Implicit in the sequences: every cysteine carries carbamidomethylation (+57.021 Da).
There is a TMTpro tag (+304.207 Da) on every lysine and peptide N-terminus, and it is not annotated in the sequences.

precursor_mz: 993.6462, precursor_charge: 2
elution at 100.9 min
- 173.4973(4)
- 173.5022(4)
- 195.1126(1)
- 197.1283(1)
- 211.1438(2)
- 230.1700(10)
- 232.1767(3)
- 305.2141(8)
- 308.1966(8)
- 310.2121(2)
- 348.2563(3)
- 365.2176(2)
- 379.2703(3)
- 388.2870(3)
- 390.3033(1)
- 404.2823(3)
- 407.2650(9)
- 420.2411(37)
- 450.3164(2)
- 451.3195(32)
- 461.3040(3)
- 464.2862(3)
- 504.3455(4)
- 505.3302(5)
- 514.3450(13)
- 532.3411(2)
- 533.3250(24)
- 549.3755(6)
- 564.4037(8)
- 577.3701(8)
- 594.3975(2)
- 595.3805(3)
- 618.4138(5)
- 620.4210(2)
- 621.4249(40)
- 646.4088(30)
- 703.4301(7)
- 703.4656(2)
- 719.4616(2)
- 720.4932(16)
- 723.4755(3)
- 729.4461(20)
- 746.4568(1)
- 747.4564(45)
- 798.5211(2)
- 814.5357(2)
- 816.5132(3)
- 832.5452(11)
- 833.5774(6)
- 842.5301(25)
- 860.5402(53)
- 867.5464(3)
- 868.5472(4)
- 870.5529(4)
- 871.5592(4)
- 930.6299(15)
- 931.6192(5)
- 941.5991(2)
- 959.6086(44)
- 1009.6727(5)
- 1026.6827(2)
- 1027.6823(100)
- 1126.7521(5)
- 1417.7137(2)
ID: DLLTLVPPLVGLK
How sure: confident
Next best: -
Modified residues: only the fixed ones
Elemental formula: C82[13C]14H166N16[15N]4O23
Error: -0.4 ppm
Cleavages seen: 12 of 12
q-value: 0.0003
From protein: Solute carrier family 41 member 3 (Slc41a3, Q3SWT5)
Position in protein: 75-87
Protein's organism: Rattus norvegicus
Precursor neutral mass: 1985.278 Da
Order not shown by the fragments: none
Fragment assignments:
y(7) 1027.6823
b(5) 860.5402
b(4) 747.4564
b(6) 959.6086
y(3) 621.4249
b(1) 420.2411
y(1) 451.3195
b(3) 646.4088
b(5)-H2O 842.5301
b(2) 533.3250
b(4)-H2O 729.4461
y(4) 720.4932
y(6) 930.6299
y(7)++ 514.3450
a(5) 832.5452
internal LVPP 407.2650
internal PPLVGL 577.3701
cleaved tag 305.2141
y(2) 564.4037
internal PPL 308.1966
y(5) 833.5774
a(2) 505.3302
a(6) 931.6192
a(3) 618.4138
y(8) 1126.7521
internal PPLVG 464.2862
internal LVP 310.2121
a(4) 719.4616
b(6)-H2O 941.5991
y(4)-NH3 703.4656
internal PL 211.1438
y(9)++ 620.4210
internal VP 197.1283
internal PP 195.1126

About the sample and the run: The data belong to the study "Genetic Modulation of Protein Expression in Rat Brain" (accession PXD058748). The biological material was derived from Rattus norvegicus. Protein digestion was performed with trypsin. The measurements used Orbitrap Fusion as the mass spectrometer and HCD for fragmentation.